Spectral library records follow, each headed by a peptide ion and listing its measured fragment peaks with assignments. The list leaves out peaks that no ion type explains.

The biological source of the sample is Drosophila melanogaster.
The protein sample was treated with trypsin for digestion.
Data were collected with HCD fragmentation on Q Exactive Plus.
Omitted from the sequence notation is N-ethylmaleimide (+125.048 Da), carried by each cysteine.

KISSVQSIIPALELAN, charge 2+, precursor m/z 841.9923
#1 [133.061, 17.2] [y1]
#2 [187.072, 9.4] [y2-NH3]
#3 [204.098, 17.6] [y2]
#4 [282.182, 16.3] [internal-IPA]
#5 [314.171, 5.6] [internal-ALE]
#6 [317.182, 9.1] [y3]
#7 [356.219, 4.1] [internal-LEL]
#8 [411.224, 49.0] [internal-PALE]
#9 [446.224, 4.6] [y4]
#10 [515.321, 4.7] [b5]
#11 [524.309, 22.2] [internal-PALEL]
#12 [562.838, 14.2] [b11^2+]
#13 [595.346, 17.9] [internal-PALELA]
#14 [619.381, 13.4] [b12^2+]
#15 [643.380, 5.7] [b6]
#16 [674.895, 8.1] [b13-H2O^2+]
#17 [683.901, 24.1] [b13^2+]
#18 [727.400, 40.8] [y7]
#19 [730.405, 4.7] [b7]
#20 [825.484, 5.6] [b8-H2O]
#21 [928.583, 5.1] [a9]
#22 [938.572, 7.1] [b9-H2O]
#23 [956.579, 100.0] [b9]
#24 [1124.670, 14.3] [b11]
#25 [1237.753, 10.9] [b12]
#26 [1366.799, 23.6] [b13]
#27 [1479.881, 4.3] [b14]
#28 [1480.891, 5.1] [b14 iso1]
Reliability: firm